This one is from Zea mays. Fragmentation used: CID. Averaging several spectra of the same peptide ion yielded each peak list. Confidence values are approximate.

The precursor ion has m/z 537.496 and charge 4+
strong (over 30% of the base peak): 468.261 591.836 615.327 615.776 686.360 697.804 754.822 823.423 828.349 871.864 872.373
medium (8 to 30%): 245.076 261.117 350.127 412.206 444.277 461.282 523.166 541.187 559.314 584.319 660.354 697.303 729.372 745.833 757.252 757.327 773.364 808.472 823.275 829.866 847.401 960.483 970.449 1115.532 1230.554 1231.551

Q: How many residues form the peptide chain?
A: 18 residues.

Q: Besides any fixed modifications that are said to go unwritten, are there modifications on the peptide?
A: No, none to report.

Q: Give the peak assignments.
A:
y4	468.261
y5 +F	615.327
y6 +A	686.360
y7 +H	823.423
y7++	412.206
y9 +EY	1115.532
y10 +D	1230.554
y10++	615.776
y11++ +Y	697.303
y12++ +D	754.822
y13++ +F	828.349
y14++ +S	871.864
y12-H2O++	745.833
internal DE	245.076
internal SFD	350.127
internal DYDE	523.166
internal FDYD	541.187
y14++ 13C	872.373
y10 13C	1231.551

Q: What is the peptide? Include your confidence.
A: AIGYSFDYDEYHAFVHGR (very high)

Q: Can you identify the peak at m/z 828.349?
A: m/z 828.349 corresponds to y13++, i.e. the last 13 residues (FDYDEYHAFVHGR), charge 2+.

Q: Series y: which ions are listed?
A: y4, y5, y6, y7, y9, y10, y11, y12, y13 and y14.